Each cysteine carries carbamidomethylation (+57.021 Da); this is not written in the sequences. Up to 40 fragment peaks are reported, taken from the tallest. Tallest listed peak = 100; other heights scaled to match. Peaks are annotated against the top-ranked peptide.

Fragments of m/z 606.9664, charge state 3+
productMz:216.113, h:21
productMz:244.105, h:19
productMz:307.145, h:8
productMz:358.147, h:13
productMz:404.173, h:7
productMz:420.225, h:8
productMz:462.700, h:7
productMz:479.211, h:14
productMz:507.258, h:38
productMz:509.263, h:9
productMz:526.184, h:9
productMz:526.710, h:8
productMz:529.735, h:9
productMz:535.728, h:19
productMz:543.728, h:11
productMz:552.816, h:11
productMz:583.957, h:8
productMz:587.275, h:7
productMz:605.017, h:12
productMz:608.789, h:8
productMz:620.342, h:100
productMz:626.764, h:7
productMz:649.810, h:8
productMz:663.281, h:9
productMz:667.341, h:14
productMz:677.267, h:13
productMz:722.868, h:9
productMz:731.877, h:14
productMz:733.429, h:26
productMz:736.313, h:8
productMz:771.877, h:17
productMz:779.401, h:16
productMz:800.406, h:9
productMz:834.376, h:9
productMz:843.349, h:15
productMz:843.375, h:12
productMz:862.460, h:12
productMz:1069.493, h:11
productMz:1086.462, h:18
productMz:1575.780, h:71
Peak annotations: y2 = 307.15, y3 = 420.23, y4 = 507.26, y5 = 620.34, y6 = 733.43, y7 = 862.46, y9 2+ = 552.82, y11 2+ = 667.34, y13 = 1575.78, b2 = 244.11, b3 = 358.15, b7 = 843.38, b8 2+ = 479.21, b9 = 1086.46, b9 2+ = 543.73, y12-NH3 2+ = 722.87, y13-H2O 2+ = 779.40, a2 = 216.11
Top hit: GWNQDNKNEIISLCK, probability 99%
Formula: C77H123N23O26S
Precursor mass error: +2.4 ppm
Cleavages seen: 11 of 14
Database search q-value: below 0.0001
Taxon: Flavobacterium johnsoniae
Observed mass: 1817.877 Da

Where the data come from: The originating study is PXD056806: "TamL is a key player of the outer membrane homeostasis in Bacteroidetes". Organism(s): Flavobacterium johnsoniae. The study asks what the TamA-like lipoprotein TamL does in the Bacteroidota Flavobacterium johnsoniae, using an IPTG-controlled TamL depletion strain. Cells were grown with IPTG (TamL expressed) or without it (TamL depleted), and outer membrane fractions and outer membrane vesicles were compared by label-free proteomics, with lipidomics and pull-downs as further analyses. Experimental condition: medium: CYE medium. Enzyme used for proteolysis: trypsin. Instrument: timsTOF Pro.